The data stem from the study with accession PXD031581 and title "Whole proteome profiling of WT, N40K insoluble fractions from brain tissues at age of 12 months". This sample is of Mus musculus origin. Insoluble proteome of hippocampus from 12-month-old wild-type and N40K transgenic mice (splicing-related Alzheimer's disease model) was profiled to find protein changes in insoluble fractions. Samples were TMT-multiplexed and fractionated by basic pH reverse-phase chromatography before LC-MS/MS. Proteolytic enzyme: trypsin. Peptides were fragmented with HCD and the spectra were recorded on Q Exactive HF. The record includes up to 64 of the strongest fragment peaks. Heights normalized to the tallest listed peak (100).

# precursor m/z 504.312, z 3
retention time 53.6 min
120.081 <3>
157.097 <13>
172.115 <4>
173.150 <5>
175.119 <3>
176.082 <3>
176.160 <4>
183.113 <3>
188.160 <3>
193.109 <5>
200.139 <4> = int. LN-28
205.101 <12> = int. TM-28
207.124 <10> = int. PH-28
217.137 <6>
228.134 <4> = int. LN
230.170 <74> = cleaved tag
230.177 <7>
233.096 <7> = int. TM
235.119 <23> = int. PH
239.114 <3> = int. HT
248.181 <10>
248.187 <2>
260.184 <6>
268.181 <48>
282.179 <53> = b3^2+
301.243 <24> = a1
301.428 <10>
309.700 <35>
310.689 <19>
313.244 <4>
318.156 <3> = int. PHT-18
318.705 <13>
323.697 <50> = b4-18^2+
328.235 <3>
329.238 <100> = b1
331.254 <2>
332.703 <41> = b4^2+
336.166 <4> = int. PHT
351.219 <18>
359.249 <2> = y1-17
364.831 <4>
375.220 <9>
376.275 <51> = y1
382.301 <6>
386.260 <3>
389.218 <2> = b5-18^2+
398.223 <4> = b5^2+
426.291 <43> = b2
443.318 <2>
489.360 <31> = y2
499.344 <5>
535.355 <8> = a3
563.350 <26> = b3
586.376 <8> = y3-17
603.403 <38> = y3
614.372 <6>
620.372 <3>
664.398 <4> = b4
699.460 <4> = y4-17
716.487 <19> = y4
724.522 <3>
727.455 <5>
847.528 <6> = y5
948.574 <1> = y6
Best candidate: [+229.1629]-VPHTMLNLK[+229.1629], confident, 99%
Modifications: a TMT 6/10/11-plex tag on the N-terminus and a TMT 6/10/11-plex tag on K9; Molecular formula: C63[13C]8H121N15[15N]2O16S; Calculated mass: 1509.9107 Da; Explained intensity: 71%; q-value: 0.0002; From protein: Agrin (Agrn, A2ASQ1); Species: Mus musculus; Precursor neutral mass: 1509.914 Da; Order not shown by the fragments: none